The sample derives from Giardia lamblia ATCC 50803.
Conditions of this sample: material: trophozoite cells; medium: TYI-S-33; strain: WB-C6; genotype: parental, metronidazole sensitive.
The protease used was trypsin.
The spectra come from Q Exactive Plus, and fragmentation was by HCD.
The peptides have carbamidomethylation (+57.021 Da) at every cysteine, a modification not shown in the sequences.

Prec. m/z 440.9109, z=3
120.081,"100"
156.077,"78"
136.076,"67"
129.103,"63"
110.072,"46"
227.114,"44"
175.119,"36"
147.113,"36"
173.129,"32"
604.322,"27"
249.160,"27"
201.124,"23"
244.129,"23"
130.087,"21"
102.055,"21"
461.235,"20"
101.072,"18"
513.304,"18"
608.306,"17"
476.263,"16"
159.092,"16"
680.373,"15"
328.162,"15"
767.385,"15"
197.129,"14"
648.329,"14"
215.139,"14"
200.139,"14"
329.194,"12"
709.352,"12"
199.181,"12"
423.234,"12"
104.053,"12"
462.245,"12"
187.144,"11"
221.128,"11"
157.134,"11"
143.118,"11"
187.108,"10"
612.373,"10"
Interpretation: KAELAVTFGDAAK (high, 99%)
Formula: C59H97N15O19
Monoisotopic mass: 1319.7085 Da
Intensity explained: 36%
Bonds covered: 6 of 12
Source protein: peptidylprolyl isomerase (GL50803_0010570, A8BK50)
Order not fixed by the main ion series: K1-A2, E3-A5, G9-A12
Annotated peaks:
  120.081 imm. F
  129.103 y_1-18
  147.113 y_1
  201.124 y_2-17
  130.087 y_1-17
  102.055 imm. E
  461.235 y_5
  513.304 b_5
  608.306 y_6
  200.139 b_2
  709.352 y_7
  612.373 b_6